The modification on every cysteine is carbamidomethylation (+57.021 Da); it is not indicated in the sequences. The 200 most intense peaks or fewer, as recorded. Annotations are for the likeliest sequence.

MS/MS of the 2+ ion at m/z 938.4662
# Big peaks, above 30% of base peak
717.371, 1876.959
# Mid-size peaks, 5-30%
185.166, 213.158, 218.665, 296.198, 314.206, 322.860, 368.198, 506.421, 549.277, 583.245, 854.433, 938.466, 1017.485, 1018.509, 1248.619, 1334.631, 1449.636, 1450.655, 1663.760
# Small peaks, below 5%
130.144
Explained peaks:
185.166	a2
213.158	b2
296.198	b3-H2O
314.206	b3
549.277	y4
717.371	y6
854.433	y7
938.466	p²⁺
1017.485	y8
1334.631	y11
1449.636	y12
1663.760	y14
Matches:
- IVTLDSTEYHPAPNYR (prob. 99%)
Formula: C84H126N22O27 | Precursor mass error: +0.8 ppm | Intensity explained: 74% | Cleavages seen: 8 of 15 | Observed mass: 1874.918 Da | Order taken from the database: I1-V2, S6-E8, P11-A12, P13-R16

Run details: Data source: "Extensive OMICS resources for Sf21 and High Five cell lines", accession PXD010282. Organisms in this study: Spodoptera frugiperda and Trichoplusia ni. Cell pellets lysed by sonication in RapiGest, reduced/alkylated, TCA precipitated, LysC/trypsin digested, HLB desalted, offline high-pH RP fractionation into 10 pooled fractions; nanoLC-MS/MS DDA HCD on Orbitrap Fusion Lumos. Sample details: strain: High Five; material: cells; extract: tryptic peptides, high pH reversed-phase prefractionated; method: MaxQuant Andromeda peak list, HCD FTMS. Enzyme: trypsin. Charge deconvolution was applied to those fragments whose charge was readable.